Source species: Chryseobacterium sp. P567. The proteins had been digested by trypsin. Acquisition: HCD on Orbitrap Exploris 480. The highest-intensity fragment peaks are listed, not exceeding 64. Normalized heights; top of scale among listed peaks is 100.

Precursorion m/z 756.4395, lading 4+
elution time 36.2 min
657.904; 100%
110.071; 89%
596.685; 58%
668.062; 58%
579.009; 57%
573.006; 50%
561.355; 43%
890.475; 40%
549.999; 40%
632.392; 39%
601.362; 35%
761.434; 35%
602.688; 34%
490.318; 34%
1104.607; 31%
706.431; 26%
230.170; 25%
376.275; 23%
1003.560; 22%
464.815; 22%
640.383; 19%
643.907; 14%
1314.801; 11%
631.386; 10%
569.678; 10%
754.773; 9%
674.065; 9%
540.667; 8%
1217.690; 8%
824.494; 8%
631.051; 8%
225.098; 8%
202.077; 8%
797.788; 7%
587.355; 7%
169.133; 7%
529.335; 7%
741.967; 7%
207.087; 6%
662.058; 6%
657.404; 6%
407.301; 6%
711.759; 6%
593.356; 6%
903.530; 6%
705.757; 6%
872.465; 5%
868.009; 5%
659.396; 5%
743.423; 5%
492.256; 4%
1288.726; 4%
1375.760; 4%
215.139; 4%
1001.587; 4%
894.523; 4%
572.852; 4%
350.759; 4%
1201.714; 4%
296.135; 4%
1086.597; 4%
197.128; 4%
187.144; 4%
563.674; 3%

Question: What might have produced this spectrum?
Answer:
#1 [TMT6plex]-K[TMT6plex]LIDESGLPVHSAITLEEAANK[TMT6plex] (confidence 99%)

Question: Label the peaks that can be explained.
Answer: imm H = 110.07, PV-CO internal = 169.13, IT-CO internal = 187.14, PV internal = 197.13, HS-H2O internal = 207.09, IT internal = 215.14, HS internal = 225.10, intact tag = 230.17, HSA internal = 296.14, b_2²⁺ = 350.76, y_1 = 376.28, b_3²⁺ = 407.30, b_4²⁺ = 464.82, y_2 = 490.32, PVHSA internal = 492.26, b_5²⁺ = 529.34, b_11³⁺ = 550.00, y_3 = 561.36, b_6²⁺ = 572.85, b_12³⁺ = 579.01, b_7²⁺ = 601.36, b_13³⁺ = 602.69, y_4 = 632.39, b_14³⁺ = 640.38, b_8²⁺ = 657.90, b_15³⁺ = 674.07, b_9²⁺ = 706.43, b_16³⁺ = 711.76, y_5-H2O = 743.42, b_17³⁺ = 754.77, y_5 = 761.43, b_18³⁺ = 797.79, b_11²⁺ = 824.49, b_12²⁺ = 868.01, y_6-H2O = 872.47, y_6 = 890.48, b_13-H2O²⁺ = 894.52, b_13²⁺ = 903.53, b_15-H2O²⁺ = 1001.59, y_7 = 1003.56, y_8-H2O = 1086.60, y_8 = 1104.61, b_7 = 1201.71, y_9 = 1217.69, y_10 = 1288.73, b_8 = 1314.80, y_11 = 1375.76

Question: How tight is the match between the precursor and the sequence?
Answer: We calculate m/z 756.4402, so the error is -1.0 ppm.

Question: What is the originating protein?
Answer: Succinate--CoA ligase [ADP-forming] subunit beta (sucC, A0A1N7LNW0, Chryseobacterium gambrini), residues 369 to 390; it is shared, with other genes numbering 1.

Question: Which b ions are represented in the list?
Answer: b2, b3, b4, b5, b6, b7, b8, b9, b11, b12, b13, b14, b15, b16, b17 and b18.

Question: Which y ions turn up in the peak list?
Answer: y1, y2, y3, y4, y5, y6, y7, y8, y9, y10 and y11.